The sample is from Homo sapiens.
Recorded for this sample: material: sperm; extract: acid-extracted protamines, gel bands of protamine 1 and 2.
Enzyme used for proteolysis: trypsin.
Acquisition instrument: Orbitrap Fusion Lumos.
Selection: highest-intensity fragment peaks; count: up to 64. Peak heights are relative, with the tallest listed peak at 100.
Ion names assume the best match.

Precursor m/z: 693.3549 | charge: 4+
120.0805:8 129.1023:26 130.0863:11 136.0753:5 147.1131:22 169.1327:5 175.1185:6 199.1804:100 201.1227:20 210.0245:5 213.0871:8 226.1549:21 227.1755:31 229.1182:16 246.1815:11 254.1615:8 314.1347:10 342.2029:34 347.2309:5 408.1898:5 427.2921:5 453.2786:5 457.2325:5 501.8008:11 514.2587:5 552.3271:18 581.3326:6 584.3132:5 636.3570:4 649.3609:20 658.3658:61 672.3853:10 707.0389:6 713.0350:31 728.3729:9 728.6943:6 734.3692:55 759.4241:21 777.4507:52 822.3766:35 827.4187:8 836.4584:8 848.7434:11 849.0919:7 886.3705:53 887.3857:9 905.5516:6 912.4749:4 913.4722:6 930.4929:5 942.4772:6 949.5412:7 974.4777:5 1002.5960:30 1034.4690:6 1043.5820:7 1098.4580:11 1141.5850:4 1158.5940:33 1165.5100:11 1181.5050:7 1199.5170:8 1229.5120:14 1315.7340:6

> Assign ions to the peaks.
ion	m/z
y1 +K	147.1131
y2 +V	246.1815
y3 +T	347.2309
y5 +SF	581.3326
y7 +PV	777.4507
y8 +K	905.5516
y8++	453.2786
y9 +P	1002.5960
y9++	501.8008
y10++ +T	552.3271
y12 +PD	1315.7340
y12++	658.3658
y18++	974.4777
y20+++ +PR	734.3692
y23+++ +DLD	848.7434
b2 +LL	227.1755
b3 +D	342.2029
y1-H2O	129.1023
y1-NH3	130.0863
y18-CH4SO++	942.4772
b6-H2O	649.3609
a2	199.1804
internal TV	201.1227
internal DP	213.0871
internal PK	226.1549
internal LD	229.1182
internal PR	254.1615
internal PDT	314.1347
internal LDLD	457.2325
imm F	120.0805

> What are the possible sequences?
LLDLDPRPTM[Oxidation]DGDPDTPKPVSFTVK
Probability correct: 0.99
Also possible: none close

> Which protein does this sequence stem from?
Cathelicidin antimicrobial peptide (CAMP, P49913), residues 58 to 82.

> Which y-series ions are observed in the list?
y1, y2, y3, y5, y7, y8, y9, y10, y12, y18, y20 and y23.

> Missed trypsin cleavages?
The peptide contains none.

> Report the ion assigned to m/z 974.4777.
The ion y18++ accounts for m/z 974.4777: the last 18 residues (PTMDGDPDTPKPVSFTVK), charge 2+.